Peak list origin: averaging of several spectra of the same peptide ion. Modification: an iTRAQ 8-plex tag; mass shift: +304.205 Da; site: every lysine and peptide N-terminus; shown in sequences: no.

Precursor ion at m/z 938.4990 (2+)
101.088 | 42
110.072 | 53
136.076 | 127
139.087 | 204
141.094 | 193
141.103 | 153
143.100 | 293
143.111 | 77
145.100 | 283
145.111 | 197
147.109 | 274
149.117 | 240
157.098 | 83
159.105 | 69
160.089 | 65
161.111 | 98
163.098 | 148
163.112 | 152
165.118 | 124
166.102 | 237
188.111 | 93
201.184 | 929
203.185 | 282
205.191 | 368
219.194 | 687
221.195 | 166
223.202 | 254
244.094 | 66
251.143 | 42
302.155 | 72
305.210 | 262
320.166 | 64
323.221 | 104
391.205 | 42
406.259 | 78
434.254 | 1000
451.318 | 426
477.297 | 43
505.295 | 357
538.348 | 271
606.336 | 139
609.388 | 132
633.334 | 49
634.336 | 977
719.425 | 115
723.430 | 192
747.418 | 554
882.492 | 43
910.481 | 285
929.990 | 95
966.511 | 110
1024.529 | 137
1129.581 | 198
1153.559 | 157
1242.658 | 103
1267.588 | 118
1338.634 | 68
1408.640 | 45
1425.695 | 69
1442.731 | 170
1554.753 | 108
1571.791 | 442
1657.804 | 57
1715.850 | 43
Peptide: EAEIYNENASK
Assignment confidence: very strong
Modifications: only the fixed ones; Intensity explained: 48%; Organism: Escherichia coli
Interpreted peaks: Y immonium (136.076) | internal NE (244.094) | tag ion (305.210) | a_1 (406.259) | b_1 (434.254) | y_1 (451.318) | a_2 (477.297) | b_2 (505.295) | y_2 (538.348) | a_3 (606.336) | y_3 (609.388) | b_3 (634.336) | a_4 (719.425) | y_4 (723.430) | b_4 (747.418) | a_5 (882.492) | b_5 (910.481) | p-NH3 2+ (929.990) | y_6 (966.511) | b_6 (1024.529) | y_7 (1129.581) | b_7 (1153.559) | y_8 (1242.658) | b_8 (1267.588) | b_9 (1338.634) | b_10-NH3 (1408.640) | b_10 (1425.695) | y_10 (1442.731)

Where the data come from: organism=Escherichia coli. The data were collected using HCD fragmentation.